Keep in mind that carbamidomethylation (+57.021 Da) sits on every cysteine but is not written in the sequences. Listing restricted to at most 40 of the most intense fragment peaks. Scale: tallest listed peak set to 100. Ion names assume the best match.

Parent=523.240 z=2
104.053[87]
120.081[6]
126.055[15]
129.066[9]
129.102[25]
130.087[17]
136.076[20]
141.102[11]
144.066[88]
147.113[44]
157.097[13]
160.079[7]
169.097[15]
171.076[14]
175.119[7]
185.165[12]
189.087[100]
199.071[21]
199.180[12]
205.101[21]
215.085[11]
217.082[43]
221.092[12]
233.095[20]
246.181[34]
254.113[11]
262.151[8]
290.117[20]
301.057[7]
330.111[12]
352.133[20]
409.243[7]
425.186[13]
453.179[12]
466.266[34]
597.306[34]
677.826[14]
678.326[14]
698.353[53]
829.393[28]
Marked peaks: 147.113 [y1+ +K], 246.181 [y2+ +V], 409.243 [y3+ +Y], 466.266 [y4+ +G], 597.306 [y5+ +M], 698.353 [y6+ +T], 829.393 [y7+ +M], 217.082 [b2+ +DT], 129.102 [y1-H2O+], 130.087 [y1-NH3+], 199.071 [b2-H2O+], 330.111 [b3-H2O+], 189.087 [a2+], 205.101 [internal TM-CO], 215.085 [internal TM-H2O], 221.092 [internal GY], 233.095 [internal TM], 290.117 [internal TMG], 352.133 [internal MGY], 453.179 [internal TMGY], 104.053 [imm. M], 136.076 [imm. Y]
Candidates, best first:
1) DTMTMGYVK - 0.99
Chemical formula: C44H72N10O15S2
Monoisotopic mass: 1044.4620 Da
Explained intensity: 71%

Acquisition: Biological source: Chlamydomonas reinhardtii. Experimental condition: strain: 21gr (CC-1690, mt+); genotype: wild type; material: cilia. Proteins were subjected to digestion with trypsin. Spectra were recorded on Q Exactive HF using HCD fragmentation.